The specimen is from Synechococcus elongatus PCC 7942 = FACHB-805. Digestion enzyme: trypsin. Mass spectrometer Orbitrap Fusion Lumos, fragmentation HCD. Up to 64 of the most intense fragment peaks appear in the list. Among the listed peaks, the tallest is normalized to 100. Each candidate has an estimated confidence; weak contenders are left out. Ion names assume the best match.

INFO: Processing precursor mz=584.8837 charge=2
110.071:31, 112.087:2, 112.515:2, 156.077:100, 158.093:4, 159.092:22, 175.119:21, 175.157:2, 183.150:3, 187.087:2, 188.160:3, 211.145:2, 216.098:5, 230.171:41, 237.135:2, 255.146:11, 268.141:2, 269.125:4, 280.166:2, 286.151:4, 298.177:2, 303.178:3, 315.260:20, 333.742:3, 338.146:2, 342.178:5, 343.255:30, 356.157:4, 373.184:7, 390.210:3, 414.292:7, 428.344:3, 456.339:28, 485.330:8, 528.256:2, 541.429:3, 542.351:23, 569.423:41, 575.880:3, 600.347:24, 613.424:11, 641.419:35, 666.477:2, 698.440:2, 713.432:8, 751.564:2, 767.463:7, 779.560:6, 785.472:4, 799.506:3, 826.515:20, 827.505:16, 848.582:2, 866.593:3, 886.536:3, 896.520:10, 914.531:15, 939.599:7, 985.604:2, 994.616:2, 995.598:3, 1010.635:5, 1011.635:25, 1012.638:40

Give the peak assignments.
  112.087 immonium R-NH3
  158.093 y1-NH3
  175.119 y1
  230.171 cleaved tag
  280.166 int(PIS-H2O)
  286.151 y2-NH3
  298.177 int(PIS)
  303.178 y2
  315.260 a1
  343.255 b1
  373.184 y3-NH3
  390.210 y3
  428.344 a2
  456.339 b2
  541.429 a3
  569.423 b3
  575.880 prec-H2O²⁺
  600.347 y5
  666.477 b4
  713.432 y6
  751.564 a5
  779.560 b5
  826.515 y7
  848.582 b6-H2O
  866.593 b6

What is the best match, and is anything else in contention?
[TMT6plex]-ILIPISQR
Conf.: 99%
Probable second peptide in the scan: [TMT6plex]-IAAGVWSVH, charge 2, m/z 584.84; its peaks: y1 156.077, y2 255.146, y3 342.178, b2 414.292, b3 485.330, y4 528.256, b4 542.351, b5 641.419, b6 827.505, b7 914.531